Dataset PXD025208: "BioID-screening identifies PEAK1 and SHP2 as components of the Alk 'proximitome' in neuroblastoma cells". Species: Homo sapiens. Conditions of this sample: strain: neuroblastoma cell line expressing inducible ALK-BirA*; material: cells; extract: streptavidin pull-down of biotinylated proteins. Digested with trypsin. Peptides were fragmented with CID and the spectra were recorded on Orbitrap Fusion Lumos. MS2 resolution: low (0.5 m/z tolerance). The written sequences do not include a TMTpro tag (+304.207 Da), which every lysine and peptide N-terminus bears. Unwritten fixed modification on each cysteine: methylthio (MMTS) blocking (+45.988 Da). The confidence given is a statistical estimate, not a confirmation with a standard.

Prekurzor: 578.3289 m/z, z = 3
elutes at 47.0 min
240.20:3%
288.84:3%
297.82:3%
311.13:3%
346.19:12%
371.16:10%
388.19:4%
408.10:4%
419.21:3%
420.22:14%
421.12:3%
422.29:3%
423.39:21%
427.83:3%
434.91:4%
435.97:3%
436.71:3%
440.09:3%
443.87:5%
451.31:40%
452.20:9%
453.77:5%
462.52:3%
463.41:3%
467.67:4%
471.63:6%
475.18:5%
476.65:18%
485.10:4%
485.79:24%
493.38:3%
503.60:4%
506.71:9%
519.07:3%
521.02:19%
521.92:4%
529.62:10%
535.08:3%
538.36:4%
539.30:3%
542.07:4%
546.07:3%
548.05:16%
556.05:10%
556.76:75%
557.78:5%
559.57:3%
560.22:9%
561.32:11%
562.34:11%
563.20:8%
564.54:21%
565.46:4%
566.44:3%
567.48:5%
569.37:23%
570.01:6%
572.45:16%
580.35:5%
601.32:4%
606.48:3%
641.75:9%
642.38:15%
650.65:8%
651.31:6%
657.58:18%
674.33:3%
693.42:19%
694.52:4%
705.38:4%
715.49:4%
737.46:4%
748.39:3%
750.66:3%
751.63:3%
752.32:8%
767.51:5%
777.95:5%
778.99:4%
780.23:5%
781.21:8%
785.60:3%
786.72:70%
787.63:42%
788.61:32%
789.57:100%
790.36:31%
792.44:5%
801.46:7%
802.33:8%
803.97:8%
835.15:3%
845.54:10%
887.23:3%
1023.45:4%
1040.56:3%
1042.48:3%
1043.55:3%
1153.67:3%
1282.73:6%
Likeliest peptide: DRDYSVLEK - firm
Modifications: only the fixed ones | Formula: C64[13C]14H127N15[15N]4O24 | Precursor mass error: -0.2 ppm | Cleavages seen: 7 of 8 | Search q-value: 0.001 | Protein: E3 ubiquitin-protein ligase RBBP6 (RBBP6, Q7Z6E9) | Residues: 1405-1413 | Precursor neutral mass: 1731.965 Da | Stretches of unproven order: R2-D3
Ions assigned:
- b3(2+), 346.19
- b1, 420.22
- b1 M+1, 421.12
- b4(2+), 427.83
- y1, 451.31
- y1 M+1, 452.20
- b6(2+), 521.02
- precursor-H2O(3+), 572.45
- y2, 580.35
- b8(2+), 641.75
- y8(2+), 657.58
- b3-NH3, 674.33
- y3, 693.42
- y3 M+1, 694.52
- y4, 792.44
- b6, 1040.56
- y6, 1042.48
- b7, 1153.67
- b8, 1282.73